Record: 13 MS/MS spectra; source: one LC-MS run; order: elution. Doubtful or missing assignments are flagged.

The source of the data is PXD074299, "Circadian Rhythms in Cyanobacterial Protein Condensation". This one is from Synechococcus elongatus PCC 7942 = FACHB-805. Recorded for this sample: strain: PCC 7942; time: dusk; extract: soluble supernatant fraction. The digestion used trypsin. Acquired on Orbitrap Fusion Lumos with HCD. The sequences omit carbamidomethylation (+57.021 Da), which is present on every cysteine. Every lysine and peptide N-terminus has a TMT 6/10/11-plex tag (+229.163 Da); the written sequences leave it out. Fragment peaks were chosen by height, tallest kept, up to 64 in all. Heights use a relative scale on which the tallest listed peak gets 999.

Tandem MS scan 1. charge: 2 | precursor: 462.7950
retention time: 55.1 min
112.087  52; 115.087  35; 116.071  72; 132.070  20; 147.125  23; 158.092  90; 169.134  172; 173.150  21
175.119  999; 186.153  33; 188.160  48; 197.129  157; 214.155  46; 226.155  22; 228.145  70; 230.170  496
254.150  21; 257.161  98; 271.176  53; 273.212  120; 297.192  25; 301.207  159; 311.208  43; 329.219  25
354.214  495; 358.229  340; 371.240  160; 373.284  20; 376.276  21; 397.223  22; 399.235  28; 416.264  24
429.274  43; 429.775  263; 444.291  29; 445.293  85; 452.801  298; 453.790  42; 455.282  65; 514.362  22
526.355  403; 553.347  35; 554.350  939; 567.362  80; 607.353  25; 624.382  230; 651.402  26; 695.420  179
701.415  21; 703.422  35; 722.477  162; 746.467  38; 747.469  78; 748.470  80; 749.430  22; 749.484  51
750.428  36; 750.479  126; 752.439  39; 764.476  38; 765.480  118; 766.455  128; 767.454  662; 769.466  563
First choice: AGPVPVR
Estimated probability: 90%
Formula: C39[13C]4H74N11[15N]O10
Calculated mass: 923.5755 Da
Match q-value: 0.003
Order not fixed by the main ion series: none
Ions assigned:
ion	m/z
immonium R-17	112.087
y1-17	158.092
int(PV-28)	169.134
y1	175.119
int(PV)	197.129
intact tag	230.170
int(GPV)	254.150
y2-17	257.161
a1	273.212
b1	301.207
y3-17	354.214
b2	358.229
y3	371.240
parent-18^2+	453.790
b3	455.282
a4	526.355
b4	554.350
y5	567.362
y6-17	607.353
y6	624.382
b5	651.402

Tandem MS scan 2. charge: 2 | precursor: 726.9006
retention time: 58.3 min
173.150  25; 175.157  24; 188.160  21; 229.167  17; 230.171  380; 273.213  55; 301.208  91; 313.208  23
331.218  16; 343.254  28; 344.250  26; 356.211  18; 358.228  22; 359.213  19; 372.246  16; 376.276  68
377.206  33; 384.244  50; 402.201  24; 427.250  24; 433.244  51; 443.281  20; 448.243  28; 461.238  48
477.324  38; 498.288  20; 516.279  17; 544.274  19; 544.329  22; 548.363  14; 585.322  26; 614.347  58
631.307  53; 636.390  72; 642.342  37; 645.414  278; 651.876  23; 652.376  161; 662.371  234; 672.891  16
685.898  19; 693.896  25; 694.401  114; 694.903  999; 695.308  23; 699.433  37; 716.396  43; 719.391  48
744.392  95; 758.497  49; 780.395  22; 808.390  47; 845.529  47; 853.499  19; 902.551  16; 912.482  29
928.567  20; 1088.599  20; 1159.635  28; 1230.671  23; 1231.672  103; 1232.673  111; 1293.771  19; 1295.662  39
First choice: ACM(ox)SLPATK
Estimated probability: 99%
Formula: C56[13C]8H111N13[15N]2O18S2
Calculated mass: 1451.7882 Da
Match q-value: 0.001
Order not fixed by the main ion series: none
Ions assigned:
ion	m/z
intact tag	230.171
a1	273.213
b1	301.208
y1	376.276
a2	433.244
b2	461.238
y2	477.324
b3-64	544.274
y3	548.363
b4-64	631.307
y4	645.414
parent-64^2+	694.903
b4	695.308
b5-64	744.392
y5	758.497
a5	780.395
b5	808.390
y6	845.529
b7-64	912.482
y7-64	928.567
y8-64	1088.599

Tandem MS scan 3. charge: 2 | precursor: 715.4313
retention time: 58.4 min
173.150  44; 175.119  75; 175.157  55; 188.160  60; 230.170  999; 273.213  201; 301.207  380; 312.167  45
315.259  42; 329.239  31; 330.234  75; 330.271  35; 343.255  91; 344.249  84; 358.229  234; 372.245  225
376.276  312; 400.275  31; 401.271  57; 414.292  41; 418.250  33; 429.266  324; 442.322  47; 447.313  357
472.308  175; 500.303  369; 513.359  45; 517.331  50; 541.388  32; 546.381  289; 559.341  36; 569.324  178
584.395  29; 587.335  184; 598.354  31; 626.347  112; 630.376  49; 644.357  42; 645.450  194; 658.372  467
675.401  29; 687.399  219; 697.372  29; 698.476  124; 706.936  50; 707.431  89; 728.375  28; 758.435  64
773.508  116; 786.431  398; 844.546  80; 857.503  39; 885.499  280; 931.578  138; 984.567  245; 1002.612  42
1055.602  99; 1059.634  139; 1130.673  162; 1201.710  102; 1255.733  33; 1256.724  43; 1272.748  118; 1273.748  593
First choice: not identified
Seems to contain ions of: AAGASAQVVAK (2+, m/z 715.94): b2 372.245, y1 376.276, b3 429.266, y2 447.313, b4 500.303, y3 546.381, b5 587.335, y4 645.450, b6 658.372, y5 773.508, b7 786.431, y6 844.546, b8 885.499, y7 931.578, b9 984.567, y8 1002.612, b10 1055.602, y9 1059.634, y10 1130.673

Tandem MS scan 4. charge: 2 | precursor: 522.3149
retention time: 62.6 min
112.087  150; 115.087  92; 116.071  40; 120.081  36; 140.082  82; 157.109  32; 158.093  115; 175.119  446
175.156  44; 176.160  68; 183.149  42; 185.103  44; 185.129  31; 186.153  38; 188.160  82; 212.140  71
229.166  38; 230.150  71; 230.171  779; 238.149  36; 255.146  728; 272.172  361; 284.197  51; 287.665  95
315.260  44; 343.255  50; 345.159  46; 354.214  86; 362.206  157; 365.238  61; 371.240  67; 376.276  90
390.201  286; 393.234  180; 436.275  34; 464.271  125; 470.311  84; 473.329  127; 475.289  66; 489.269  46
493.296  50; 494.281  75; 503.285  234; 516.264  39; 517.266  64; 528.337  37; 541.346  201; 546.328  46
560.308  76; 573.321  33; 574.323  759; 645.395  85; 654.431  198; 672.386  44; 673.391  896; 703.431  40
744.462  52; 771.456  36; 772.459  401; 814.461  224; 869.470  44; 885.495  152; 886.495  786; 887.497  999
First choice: CLAVVPR
Estimated probability: 99%
Formula: C43[13C]4H83N12[15N]O11S
Calculated mass: 1042.6160 Da
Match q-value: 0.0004
Order not fixed by the main ion series: none
Ions assigned:
ion	m/z
immonium R-17	112.087
y1-18	157.109
y1-17	158.093
y1	175.119
int(LA)	185.129
intact tag	230.171
y2-17	255.146
y2	272.172
int(LAV)	284.197
y3-17	354.214
a1	362.206
y3	371.240
b1	390.201
y4	470.311
a2	475.289
b2	503.285
y5	541.346
a3	546.328
b3	574.323
a4	645.395
y6	654.431
b4	673.391
a5	744.462
b5	772.459

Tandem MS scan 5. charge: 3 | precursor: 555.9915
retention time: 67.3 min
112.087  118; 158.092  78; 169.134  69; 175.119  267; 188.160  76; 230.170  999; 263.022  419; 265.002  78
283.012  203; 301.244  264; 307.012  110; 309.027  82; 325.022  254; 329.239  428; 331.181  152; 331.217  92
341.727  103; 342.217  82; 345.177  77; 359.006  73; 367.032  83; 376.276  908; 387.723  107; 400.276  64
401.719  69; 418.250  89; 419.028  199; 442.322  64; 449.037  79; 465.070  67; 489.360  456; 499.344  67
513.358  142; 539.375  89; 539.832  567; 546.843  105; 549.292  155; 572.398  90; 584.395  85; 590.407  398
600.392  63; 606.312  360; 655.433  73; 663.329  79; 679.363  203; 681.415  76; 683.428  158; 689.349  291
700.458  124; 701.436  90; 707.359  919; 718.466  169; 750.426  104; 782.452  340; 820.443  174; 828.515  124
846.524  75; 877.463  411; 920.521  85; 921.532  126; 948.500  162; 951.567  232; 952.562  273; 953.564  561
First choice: TSMGTLGAQTLK
Estimated probability: 99%
Formula: C66[13C]8H130N16[15N]2O22S
Calculated mass: 1664.9537 Da
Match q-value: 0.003
Order not fixed by the main ion series: none
Ions assigned:
ion	m/z
intact tag	230.170
b1	331.217
y1	376.276
b2	418.250
y2	489.360
b3	549.292
y3-18	572.398
y3	590.407
b4	606.312
a5	679.363
b5-18	689.349
y4-18	700.458
y4-17	701.436
b5	707.359
y4	718.466
b6	820.443
y6-18	828.515
y6	846.524
b7	877.463
b8	948.500

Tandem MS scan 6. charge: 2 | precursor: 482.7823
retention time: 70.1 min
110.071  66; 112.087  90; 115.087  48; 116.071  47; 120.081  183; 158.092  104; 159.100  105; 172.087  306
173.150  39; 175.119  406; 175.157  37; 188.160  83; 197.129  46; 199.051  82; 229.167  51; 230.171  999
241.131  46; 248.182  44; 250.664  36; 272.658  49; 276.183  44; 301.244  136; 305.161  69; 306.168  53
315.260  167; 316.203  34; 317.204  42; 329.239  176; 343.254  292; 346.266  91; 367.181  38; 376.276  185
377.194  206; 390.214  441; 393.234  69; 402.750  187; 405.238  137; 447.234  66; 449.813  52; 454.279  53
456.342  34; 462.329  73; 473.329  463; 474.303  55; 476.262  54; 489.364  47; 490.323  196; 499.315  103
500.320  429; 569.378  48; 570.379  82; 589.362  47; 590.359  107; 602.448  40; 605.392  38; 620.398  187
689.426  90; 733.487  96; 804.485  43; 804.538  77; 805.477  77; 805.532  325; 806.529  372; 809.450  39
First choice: unidentified

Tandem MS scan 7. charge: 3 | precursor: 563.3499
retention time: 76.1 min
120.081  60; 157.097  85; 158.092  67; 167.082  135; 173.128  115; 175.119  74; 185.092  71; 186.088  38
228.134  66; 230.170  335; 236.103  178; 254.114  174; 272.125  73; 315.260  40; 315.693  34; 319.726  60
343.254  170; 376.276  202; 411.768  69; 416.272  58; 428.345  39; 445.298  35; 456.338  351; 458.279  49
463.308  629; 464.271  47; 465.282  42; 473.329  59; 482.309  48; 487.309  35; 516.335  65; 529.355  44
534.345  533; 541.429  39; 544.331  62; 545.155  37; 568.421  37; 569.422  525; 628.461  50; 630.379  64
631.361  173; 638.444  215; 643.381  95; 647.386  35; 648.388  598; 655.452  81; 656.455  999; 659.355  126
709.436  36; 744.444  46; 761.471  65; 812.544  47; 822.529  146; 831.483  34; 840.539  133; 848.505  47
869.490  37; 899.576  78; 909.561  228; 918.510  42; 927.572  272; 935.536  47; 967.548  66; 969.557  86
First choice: ILLSPSSLNASK
Estimated probability: 99%
Formula: C70[13C]8H136N16[15N]2O22
Calculated mass: 1687.0286 Da
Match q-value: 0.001
Order not fixed by the main ion series: none
Ions assigned:
ion	m/z
int(SP-28)	157.097
int(NA-28)	158.092
int(SP-18)	167.082
int(SP)	185.092
int(NA)	186.088
int(LN)	228.134
intact tag	230.170
int(SPS-18)	254.114
int(SPS)	272.125
a1	315.260
y4-18^2+	315.693
b1	343.254
y1	376.276
a2	428.345
y2-18	445.298
b2	456.338
y2	463.308
y3-18	516.335
y3	534.345
a3	541.429
b3	569.422
a4	628.461
y4-18	630.379
y4-17	631.361
b4-18	638.444
y4	648.388
b4	656.455
y5-17	744.444
y5	761.471
a6	812.544
b6-18	822.529
y6-17	831.483
b6	840.539
y6	848.505
a7	899.576
b7-18	909.561
y7-17	918.510
b7	927.572
y7	935.536

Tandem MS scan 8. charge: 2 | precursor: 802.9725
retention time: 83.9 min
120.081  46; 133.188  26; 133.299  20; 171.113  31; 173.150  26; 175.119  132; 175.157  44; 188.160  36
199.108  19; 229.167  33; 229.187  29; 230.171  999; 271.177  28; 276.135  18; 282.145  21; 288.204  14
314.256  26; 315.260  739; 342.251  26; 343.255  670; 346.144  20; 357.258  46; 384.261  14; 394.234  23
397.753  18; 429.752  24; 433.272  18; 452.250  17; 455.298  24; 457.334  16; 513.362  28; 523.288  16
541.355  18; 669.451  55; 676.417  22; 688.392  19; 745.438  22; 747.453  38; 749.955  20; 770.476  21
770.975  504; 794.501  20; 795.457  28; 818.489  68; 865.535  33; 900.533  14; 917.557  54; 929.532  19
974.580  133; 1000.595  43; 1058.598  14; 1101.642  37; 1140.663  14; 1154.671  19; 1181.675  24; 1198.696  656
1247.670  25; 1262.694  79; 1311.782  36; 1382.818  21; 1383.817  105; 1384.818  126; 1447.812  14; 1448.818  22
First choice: IPTM(ox)VAAFQLIR
Estimated probability: 99%
Formula: C71[13C]4H126N17[15N]O18S
Calculated mass: 1603.9323 Da
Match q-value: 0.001
Order not fixed by the main ion series: P2-T3, F8-L10
Ions assigned:
ion	m/z
immonium F	120.081
y1	175.119
intact tag	230.171
y2-17	271.177
y2	288.204
a1	315.260
b1	343.255
int(PTM(ox))	346.144
y3-17	384.261
a3	513.362
b3	541.355
y5	676.417
b4	688.392
y6	747.453
parent-64^2+	770.975
b6-64	794.501
y7	818.489
b7-64	865.535
y8-17	900.533
y8	917.557
b7	929.532
y9-64	1000.595
b8-18	1058.598
y10-64	1101.642
b9-64	1140.663
y11-64	1198.696
y11	1262.694

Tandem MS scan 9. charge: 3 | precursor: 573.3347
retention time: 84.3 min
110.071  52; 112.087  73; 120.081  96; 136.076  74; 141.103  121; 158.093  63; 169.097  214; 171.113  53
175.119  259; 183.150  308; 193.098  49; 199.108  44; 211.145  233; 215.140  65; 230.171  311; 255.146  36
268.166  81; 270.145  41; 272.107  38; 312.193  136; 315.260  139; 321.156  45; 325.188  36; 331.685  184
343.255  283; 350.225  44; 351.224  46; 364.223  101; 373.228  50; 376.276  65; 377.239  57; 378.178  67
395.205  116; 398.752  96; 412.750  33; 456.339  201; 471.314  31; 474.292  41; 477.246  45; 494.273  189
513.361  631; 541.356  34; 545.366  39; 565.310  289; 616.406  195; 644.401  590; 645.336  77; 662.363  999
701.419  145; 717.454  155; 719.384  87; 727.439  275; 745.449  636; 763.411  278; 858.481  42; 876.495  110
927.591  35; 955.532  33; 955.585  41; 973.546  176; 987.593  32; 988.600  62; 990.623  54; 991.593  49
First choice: LLGMTPLTPAVGYR
Estimated probability: 99%
Formula: C76[13C]4H133N18[15N]O20S
Calculated mass: 1716.9800 Da
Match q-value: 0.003
Order not fixed by the main ion series: G12-Y13
Ions assigned:
ion	m/z
immonium R-17	112.087
immonium Y	136.076
int(PA-28)	141.103
y1-17	158.093
int(PA)	169.097
int(LG)	171.113
y1	175.119
int(PL-28)	183.150
int(TP)	199.108
int(PL)	211.145
int(LT)	215.140
intact tag	230.171
int(PAV)	268.166
int(TPA)	270.145
int(TPL)	312.193
a1	315.260
y2-17	321.156
int(PAVG)	325.188
y6^2+	331.685
b1	343.255
y3-17	378.178
y3	395.205
b2	456.339
y4-17	477.246
y4	494.273
b3	513.361
y5	565.310
a4	616.406
b4	644.401
y6-17	645.336
y6	662.363
a5	717.454
b5-18	727.439
b5	745.449
y7	763.411
y8-18	858.481
y8	876.495
a7	927.591
y9-18	955.532
b7	955.585
y9	973.546

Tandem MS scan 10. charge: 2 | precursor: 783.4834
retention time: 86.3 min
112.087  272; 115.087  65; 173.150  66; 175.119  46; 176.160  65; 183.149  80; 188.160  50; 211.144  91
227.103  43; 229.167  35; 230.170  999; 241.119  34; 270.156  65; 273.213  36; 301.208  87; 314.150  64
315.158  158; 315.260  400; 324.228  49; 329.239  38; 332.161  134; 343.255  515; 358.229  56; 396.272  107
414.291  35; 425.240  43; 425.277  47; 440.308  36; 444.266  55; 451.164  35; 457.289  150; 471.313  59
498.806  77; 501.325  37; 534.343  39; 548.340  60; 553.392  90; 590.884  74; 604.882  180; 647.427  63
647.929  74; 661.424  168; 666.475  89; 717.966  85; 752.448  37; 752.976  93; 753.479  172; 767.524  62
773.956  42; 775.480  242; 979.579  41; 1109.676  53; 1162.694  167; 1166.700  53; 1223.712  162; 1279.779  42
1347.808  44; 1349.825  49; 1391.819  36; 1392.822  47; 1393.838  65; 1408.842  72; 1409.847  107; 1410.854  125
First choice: no peptide assigned

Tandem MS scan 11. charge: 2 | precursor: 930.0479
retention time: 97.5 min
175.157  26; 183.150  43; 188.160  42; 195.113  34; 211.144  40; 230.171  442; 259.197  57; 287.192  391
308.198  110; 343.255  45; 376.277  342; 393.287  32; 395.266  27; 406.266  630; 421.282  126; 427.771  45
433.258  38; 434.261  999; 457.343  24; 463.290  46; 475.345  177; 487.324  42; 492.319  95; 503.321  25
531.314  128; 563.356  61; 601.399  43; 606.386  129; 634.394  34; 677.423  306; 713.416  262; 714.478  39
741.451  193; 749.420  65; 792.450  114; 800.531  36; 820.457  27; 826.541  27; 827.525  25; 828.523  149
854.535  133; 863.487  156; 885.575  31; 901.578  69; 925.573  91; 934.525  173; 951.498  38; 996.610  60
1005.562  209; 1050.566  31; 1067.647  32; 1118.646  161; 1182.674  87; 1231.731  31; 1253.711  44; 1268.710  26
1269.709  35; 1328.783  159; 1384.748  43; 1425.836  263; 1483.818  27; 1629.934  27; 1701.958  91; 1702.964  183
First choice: GFPPILAAADAMVK
Estimated probability: 50%
Alternatives: GFPPIIAAADAMVK - 50%
Ions assigned, assuming the first:
ion	m/z
int(PI-28)	183.150
int(PP)	195.113
int(PI)	211.144
intact tag	230.171
a1	259.197
b1	287.192
int(PPI)	308.198
y1	376.277
int(PILA)	395.266
a2	406.266
int(PPIL)	421.282
b2	434.261
y2	475.345
int(PPILA)	492.319
a3	503.321
b3	531.314
int(PPILAA)	563.356
y3	606.386
y4	677.423
y12^2+	713.416
b5	741.451
y5	792.450
a6	826.541
b6	854.535
y6	863.487
b7	925.573
y7	934.525
b8	996.610
y8	1005.562
b9	1067.647
y9	1118.646
b10	1182.674
y10	1231.731
b11	1253.711
y11	1328.783
b12	1384.748
y12	1425.836
b13	1483.818

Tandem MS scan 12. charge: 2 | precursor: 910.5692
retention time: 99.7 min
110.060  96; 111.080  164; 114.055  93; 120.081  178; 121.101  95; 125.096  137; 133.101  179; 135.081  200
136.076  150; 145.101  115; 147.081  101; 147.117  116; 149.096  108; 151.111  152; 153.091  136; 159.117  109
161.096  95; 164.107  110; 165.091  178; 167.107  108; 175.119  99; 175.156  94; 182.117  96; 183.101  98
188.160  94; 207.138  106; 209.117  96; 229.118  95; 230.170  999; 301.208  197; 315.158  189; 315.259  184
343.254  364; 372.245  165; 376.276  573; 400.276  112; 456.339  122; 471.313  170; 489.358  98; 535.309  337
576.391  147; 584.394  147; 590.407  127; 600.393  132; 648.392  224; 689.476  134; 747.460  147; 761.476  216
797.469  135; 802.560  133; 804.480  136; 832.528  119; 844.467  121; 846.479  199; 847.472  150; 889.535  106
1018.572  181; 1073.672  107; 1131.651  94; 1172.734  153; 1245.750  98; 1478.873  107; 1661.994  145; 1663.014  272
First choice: LGALYGLALETLK
Estimated probability: 98%
Formula: C80[13C]8H148N16[15N]2O22
Calculated mass: 1819.1225 Da
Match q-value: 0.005
Order not fixed by the main ion series: L7-A8, L9-E10
Ions assigned:
ion	m/z
immonium Y	136.076
intact tag	230.170
a1	315.259
b1	343.254
y1	376.276
b2	400.276
b3	471.313
y2	489.358
b4	584.394
y3	590.407
b5	747.460
b6	804.480
y5	832.528
y8	1073.672

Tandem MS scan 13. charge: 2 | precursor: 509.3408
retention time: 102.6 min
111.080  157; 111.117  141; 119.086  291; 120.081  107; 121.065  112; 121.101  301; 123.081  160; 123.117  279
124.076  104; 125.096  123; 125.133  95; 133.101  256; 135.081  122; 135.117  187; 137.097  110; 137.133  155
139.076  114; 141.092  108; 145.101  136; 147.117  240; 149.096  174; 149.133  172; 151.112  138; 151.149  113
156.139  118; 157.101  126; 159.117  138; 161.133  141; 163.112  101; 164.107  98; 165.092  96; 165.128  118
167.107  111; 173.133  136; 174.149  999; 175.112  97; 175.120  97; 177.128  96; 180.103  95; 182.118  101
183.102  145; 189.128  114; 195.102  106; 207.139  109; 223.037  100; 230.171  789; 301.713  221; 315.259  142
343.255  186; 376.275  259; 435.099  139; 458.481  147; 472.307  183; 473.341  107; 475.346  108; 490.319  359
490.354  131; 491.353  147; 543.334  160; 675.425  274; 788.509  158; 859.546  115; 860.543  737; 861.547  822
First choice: not identified